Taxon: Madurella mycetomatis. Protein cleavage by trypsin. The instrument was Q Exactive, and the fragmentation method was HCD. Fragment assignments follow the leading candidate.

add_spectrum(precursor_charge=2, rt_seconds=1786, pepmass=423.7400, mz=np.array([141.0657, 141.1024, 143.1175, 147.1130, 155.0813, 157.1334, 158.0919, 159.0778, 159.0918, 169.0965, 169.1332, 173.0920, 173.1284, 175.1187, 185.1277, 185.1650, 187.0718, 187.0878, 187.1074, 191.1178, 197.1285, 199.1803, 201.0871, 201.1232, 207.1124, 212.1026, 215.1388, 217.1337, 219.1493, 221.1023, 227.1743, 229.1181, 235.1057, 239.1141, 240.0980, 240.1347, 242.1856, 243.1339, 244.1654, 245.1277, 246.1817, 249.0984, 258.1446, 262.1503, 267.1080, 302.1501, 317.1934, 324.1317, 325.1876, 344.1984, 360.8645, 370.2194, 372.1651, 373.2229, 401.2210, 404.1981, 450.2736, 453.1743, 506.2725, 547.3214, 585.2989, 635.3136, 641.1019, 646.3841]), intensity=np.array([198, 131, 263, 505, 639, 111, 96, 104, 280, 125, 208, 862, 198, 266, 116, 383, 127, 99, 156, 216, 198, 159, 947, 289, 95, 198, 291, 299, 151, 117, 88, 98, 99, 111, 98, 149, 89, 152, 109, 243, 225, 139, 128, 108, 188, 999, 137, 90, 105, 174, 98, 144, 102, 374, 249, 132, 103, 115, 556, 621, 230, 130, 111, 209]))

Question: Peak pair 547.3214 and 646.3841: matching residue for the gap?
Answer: Spacing 99.0627 -> valine (V), residue mass 99.0684.

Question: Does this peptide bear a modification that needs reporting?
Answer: Modifications to report: none.

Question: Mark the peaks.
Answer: y1 147.11; y2 246.18; y4 450.27; y5 547.32; y6 646.38; b2 201.09; a2 173.09; internal-PGF 302.15; internal-VPGF 401.22

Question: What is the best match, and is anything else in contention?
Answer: AEVPGFVK [0.98]

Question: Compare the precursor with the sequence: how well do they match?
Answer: Theoretical m/z = 423.7396, thus error = +0.9 ppm.

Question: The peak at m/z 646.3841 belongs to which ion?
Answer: Ion y6 is the peak at m/z 646.3841: the last 6 residues (VPGFVK), charge 1+.

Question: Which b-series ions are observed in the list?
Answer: b2.

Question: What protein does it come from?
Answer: Survival factor 1 (MMYC01_200913, A0A175WEU4), residues 325 to 332.